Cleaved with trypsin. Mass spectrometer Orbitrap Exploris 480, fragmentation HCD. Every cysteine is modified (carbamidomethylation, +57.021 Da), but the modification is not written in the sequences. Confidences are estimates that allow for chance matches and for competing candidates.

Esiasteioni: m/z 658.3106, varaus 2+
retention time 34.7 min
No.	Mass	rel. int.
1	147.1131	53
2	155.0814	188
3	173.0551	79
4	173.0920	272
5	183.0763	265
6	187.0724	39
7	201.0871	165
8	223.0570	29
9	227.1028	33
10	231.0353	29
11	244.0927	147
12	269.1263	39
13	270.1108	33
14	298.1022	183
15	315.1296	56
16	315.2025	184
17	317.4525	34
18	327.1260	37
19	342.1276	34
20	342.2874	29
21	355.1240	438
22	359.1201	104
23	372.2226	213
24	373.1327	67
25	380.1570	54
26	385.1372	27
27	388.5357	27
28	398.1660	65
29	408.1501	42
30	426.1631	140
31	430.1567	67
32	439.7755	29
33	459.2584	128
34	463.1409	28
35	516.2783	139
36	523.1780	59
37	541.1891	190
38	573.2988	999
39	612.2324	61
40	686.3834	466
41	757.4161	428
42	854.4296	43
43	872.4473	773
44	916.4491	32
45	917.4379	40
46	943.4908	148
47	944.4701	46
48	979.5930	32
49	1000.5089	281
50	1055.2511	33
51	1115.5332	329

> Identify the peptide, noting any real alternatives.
{"EADGADAIGGSGPAK": 0.99}

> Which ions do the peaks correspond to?
ion	m/z
y1	147.1131
int GP	155.0814
int DG	173.0551
a2	173.0920
b2-H2O	183.0763
int AD	187.0724
b2	201.0871
int ADG	244.0927
b3-H2O	298.1022
int ADGA	315.1296
y3	315.2025
b4-H2O	355.1240
int DGAD	359.1201
y4	372.2226
b4	373.1327
b5-H2O	426.1631
y5	459.2584
y6	516.2783
b6-H2O	541.1891
y7	573.2988
b7-H2O	612.2324
y8	686.3834
y9	757.4161
y10-H2O	854.4296
y10	872.4473
y11	943.4908
y12	1000.5089
y13	1115.5332

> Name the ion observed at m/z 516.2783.
The ion y6 accounts for m/z 516.2783: the last 6 residues (GSGPAK), charge 1+.

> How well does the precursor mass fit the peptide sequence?
The expected m/z is 658.3099, making the error +1.1 ppm.

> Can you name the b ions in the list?
b2 and b4.